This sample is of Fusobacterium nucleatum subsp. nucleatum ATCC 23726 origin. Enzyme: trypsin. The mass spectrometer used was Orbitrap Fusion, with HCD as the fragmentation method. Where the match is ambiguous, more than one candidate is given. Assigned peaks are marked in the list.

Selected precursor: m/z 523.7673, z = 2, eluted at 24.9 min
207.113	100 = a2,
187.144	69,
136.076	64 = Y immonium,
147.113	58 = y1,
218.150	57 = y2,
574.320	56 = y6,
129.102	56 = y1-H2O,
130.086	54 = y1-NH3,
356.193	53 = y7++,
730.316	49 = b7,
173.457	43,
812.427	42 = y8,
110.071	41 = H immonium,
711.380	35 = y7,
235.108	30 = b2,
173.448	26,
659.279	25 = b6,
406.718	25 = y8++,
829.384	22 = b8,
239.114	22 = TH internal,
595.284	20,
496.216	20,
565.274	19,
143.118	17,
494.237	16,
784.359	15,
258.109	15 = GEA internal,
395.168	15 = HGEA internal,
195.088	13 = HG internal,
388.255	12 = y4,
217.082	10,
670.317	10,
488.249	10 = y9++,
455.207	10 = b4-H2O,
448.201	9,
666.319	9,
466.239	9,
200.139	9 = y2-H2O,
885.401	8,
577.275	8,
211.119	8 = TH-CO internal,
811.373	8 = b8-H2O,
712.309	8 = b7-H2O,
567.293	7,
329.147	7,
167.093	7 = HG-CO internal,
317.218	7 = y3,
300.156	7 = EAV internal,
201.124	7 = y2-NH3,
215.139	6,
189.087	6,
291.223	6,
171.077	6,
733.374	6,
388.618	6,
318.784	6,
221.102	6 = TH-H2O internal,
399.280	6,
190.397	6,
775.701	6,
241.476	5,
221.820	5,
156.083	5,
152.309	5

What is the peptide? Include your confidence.
AYTHGEAVAK
ID confidence: 99%

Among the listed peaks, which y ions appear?
y1, y2, y3, y4, y6, y7, y8 and y9.

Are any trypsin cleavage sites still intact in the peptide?
No, none.